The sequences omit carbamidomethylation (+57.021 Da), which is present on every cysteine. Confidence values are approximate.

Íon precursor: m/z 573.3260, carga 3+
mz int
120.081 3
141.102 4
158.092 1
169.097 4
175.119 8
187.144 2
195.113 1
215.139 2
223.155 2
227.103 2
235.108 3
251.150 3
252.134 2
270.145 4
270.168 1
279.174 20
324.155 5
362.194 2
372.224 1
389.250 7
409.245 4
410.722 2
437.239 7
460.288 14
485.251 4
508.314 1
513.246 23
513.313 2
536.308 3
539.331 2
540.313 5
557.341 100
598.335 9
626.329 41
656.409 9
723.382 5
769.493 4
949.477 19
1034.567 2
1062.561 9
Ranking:
1. DFLHLPPEIVPATLR, very high
Molecular formula: C81H128N20O21 | Calculated mass: 1716.9563 Da | Explained intensity: 98%
Peak annotations:
imm F: 120.081
internal-PA-CO: 141.102
y1-NH3: 158.092
internal-PA: 169.097
y1: 175.119
internal-TL-CO: 187.144
internal-PP: 195.113
internal-TL: 215.139
internal-LH-CO: 223.155
internal-PE: 227.103
a2: 235.108
internal-LH: 251.150
internal-PAT-H2O: 252.134
internal-PAT: 270.145
y5-H2O^2: 270.168
y5^2: 279.174
internal-PPE: 324.155
b6^2: 362.194
y3-NH3: 372.224
y3: 389.250
b7^2: 410.722
internal-LPPE: 437.239
y4: 460.288
a4: 485.251
b4: 513.246
internal-PPEIV: 536.308
y5-H2O: 539.331
y5-NH3: 540.313
y5: 557.341
a5: 598.335
b5: 626.329
y6: 656.409
b6: 723.382
y7: 769.493
b8: 949.477
a9: 1034.567
b9: 1062.561

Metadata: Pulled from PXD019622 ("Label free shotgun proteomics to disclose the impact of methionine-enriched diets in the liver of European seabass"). Sample origin: Dicentrarchus labrax. Recorded for this sample: material: liver; time: 85 days of feeding. Protease used: trypsin. Mass spectrometer: Q Exactive.